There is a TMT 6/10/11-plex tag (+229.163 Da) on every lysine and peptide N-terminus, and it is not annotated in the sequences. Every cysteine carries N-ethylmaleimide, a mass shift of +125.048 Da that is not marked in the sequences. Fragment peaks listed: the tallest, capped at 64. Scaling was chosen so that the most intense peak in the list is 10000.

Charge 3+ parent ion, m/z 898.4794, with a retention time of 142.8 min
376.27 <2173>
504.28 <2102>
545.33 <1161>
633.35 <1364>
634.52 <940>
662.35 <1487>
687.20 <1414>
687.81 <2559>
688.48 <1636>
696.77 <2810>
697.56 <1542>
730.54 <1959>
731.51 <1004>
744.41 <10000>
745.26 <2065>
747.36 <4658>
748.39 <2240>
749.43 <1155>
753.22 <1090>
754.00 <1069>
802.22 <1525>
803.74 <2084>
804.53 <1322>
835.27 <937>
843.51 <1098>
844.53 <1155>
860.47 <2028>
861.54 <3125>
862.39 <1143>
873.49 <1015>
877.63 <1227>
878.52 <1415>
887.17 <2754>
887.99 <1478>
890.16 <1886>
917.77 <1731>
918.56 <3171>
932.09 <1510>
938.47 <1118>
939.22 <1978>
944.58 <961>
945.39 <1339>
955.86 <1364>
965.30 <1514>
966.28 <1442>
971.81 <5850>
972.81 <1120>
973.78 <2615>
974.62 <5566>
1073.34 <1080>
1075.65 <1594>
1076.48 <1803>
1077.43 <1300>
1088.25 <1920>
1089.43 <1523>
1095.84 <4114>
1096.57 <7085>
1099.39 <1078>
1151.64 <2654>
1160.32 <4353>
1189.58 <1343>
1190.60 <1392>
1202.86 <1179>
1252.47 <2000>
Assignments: 376.27: y1, 504.28: y2, 633.35: y3, 747.36: y4, 860.47: y5, 1189.58: y8, 944.58: b7, 696.77: b11^2, 1095.84: b18^2, 748.39: y4+i
Best hit: AAQSLDEMSQTITDLLNEQK, fairly confident
Precursor mass error: +6.3 ppm
Intensity explained: 18%
Source protein: RB1-inducible coiled-coil protein 1 (Rb1cc1, Q9ESK9)
Taxon: Mus musculus
Observed mass: 2692.416 Da
Order taken from the database: A1-E7, M8-T11, T13-L15

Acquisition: Derived from Mus musculus. The protease here was trypsin. Instrument = LTQ Orbitrap Velos; fragmentation = CID. MS2 resolution: low (0.5 m/z tolerance).